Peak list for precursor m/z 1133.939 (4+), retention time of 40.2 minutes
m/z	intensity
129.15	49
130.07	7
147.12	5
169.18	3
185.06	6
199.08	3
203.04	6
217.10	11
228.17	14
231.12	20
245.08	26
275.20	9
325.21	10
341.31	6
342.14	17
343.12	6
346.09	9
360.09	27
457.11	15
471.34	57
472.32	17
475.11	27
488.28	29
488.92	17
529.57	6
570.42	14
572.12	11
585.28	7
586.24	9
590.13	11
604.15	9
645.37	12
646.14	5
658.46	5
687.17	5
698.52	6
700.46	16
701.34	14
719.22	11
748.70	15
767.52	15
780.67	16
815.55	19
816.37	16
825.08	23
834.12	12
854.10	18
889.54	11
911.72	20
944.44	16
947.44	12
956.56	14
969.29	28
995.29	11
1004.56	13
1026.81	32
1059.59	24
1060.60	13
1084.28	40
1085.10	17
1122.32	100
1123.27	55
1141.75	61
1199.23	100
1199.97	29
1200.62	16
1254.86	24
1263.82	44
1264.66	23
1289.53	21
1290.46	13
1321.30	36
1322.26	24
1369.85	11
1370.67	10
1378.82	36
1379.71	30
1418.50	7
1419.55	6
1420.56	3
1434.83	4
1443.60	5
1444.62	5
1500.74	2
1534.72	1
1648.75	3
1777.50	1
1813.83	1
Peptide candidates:
- VKLDEDDEDDDEDDEDDEDDDDDDFDEEETEEKVPVKK (near certain, 99%)
PTMs: none
Calculated mass: 4531.7325 Da
Matched intensity: 54%
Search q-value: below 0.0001
Source protein: Nucleophosmin (Npm1, Q61937)
Protein positions: 156-193
Organism: Mus musculus
Measured neutral mass: 4531.727 Da
Residues the ladder does not order: V1-K2, D4-E5, D26-E27, P35-V36
Fragment annotation:
- y1-18, 129.15
- y1, 147.12
- b2, 228.17
- y2, 275.20
- b3, 341.31
- y4, 471.34
- y4 M+1, 472.32
- y9(2+), 529.57
- y5, 570.42
- b5, 585.28
- b11(2+), 645.37
- y11(2+), 658.46
- y6, 698.52
- b6, 700.46
- b13(2+), 767.52
- y13(2+), 780.67
- b7, 815.55
- b14(2+), 825.08
- y14(2+), 854.10
- b15(2+), 889.54
- y15(2+), 911.72
- b8, 944.44
- y8, 956.56
- y16(2+), 969.29
- b17(2+), 1004.56
- y17(2+), 1026.81
- b9, 1059.59
- b9 M+1, 1060.60
- y18(2+), 1084.28
- y19(2+), 1141.75
- y20(2+), 1199.23
- y21(2+), 1263.82
- b11, 1289.53
- b11 M+1, 1290.46
- y22(2+), 1321.30
- y23(2+), 1378.82
- b12, 1418.50
- b12 M+1, 1419.55
- y25(2+), 1500.74
- b14, 1648.75
- b15, 1777.50

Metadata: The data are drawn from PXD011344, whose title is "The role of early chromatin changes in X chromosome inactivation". Source organism: Mus musculus. Conditions of this sample: strain: TX1072 female embryonic stem cell line or derived clone; material: embryonic stem cell nuclear extract; extract: anti-FLAG immunoprecipitation, on-bead digest. enzyme=trypsin. Mass spectrometer Orbitrap Fusion, fragmentation HCD. Low-resolution MS/MS; allow 0.5 m/z on fragment masses.